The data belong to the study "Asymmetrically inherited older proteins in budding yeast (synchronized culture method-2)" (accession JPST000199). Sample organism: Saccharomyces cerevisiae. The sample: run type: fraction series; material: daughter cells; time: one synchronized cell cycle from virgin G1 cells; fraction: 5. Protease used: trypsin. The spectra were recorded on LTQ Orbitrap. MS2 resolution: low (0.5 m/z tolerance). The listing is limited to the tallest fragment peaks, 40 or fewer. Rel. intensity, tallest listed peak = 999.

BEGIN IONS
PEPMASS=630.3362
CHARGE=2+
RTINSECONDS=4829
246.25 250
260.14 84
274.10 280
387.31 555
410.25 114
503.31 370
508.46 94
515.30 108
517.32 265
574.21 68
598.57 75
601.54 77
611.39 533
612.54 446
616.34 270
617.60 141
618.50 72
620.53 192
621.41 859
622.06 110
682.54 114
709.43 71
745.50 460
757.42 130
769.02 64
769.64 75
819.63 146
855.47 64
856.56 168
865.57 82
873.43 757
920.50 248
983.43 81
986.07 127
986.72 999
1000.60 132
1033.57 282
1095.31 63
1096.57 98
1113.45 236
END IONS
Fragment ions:
y2 260.14
y4 503.31
y5 616.34
y6 745.50
y7 873.43
y8 986.72
b2 274.10
b3 387.31
b4 515.30
b6 757.42
b8 1000.60
b9 1113.45
y5-H2O 598.57
y7-H2O 855.47
y7-NH3 856.56
b8-NH3 983.43
b9-NH3 1096.57
a2 246.25
precursor-H2O++ 621.41
Shortlist:
* C(cam)LLQEINELK (confident, 99%)
Precursor mass error: -1.0 ppm | Bonds covered: 7 of 9 | Protein: UBA domain-containing protein RUP1 (RUP1, Q12242) | Protein positions: 443-452 | Residues whose order the peaks leave open: C1-L2, N7-E8